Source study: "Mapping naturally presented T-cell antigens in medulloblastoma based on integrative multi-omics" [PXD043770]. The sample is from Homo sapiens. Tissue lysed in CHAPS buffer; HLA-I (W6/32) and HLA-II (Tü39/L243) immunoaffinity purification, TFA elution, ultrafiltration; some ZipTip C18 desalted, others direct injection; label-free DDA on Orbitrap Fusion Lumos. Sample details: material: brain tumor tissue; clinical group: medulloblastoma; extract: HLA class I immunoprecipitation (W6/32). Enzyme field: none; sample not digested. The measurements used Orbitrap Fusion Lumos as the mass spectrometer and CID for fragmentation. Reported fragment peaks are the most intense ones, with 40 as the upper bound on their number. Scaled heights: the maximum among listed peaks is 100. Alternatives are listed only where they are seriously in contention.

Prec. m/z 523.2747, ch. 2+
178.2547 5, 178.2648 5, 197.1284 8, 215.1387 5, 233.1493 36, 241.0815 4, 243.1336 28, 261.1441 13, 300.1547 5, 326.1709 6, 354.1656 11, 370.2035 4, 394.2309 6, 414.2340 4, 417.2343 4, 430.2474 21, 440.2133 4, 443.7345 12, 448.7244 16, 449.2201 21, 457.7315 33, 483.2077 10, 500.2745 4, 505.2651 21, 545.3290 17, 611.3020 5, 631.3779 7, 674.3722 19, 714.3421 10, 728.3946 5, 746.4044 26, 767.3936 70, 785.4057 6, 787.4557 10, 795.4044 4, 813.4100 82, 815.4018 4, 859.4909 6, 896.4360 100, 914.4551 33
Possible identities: {"EEIEKGVEI": "very strong"}
PTMs: none; Monoisotopic mass: 1044.5339 Da; Error: +0.9 ppm; Share of listed intensity explained: 57%; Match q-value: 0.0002; Protein: Phosphopantothenate--cysteine ligase (PPCS, Q9HAB8); Residues: 283-291; Species: Homo sapiens; Order not shown by the fragments: G6-V7
Interpreted peaks: 241.08 (b2-H2O) | 243.13 (y2-H2O) | 261.14 (y2) | 354.17 (b3-H2O) | 394.23 (y7++) | 414.23 (int EKGV) | 417.23 (y4) | 448.72 (b8-H2O++) | 457.73 (b8++) | 483.21 (b4-H2O) | 500.27 (int EIEK) | 545.33 (y5) | 611.30 (b5-H2O) | 674.37 (y6) | 767.39 (b7-H2O) | 785.41 (b7) | 787.46 (y7) | 896.44 (b8-H2O) | 914.46 (b8)
Looks chimeric with: GEIDGNKVTL (2+, m/z 523.28): 233.15 (y2) | 300.15 (b3) | 631.38 (y6) | 714.34 (b7) | 746.40 (y7) | 813.41 (b8) | 859.49 (y8)